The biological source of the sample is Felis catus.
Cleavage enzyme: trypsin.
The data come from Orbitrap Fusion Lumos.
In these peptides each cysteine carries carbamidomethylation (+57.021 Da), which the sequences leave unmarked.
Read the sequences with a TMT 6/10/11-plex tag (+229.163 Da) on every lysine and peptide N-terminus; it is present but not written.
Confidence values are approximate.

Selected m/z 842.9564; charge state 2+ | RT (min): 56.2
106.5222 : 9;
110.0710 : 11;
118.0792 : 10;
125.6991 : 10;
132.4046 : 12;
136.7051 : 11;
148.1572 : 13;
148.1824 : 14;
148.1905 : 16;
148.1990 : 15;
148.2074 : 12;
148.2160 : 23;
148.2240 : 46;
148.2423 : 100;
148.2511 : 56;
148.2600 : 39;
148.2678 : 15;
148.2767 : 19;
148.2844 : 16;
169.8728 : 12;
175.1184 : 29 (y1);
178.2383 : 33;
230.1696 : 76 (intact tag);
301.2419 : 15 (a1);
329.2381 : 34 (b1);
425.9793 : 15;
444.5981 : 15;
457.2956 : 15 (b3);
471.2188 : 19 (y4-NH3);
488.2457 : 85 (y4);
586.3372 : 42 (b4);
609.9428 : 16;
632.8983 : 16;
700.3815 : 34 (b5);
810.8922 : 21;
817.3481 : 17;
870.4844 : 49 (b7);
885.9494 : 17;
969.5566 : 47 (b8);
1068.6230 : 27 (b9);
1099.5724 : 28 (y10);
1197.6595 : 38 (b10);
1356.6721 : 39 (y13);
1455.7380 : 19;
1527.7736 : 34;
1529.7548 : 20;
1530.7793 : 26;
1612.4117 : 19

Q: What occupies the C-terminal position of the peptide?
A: Arginine, written R.

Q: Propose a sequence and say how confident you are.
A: VGAENVAVVEPSER - 0.99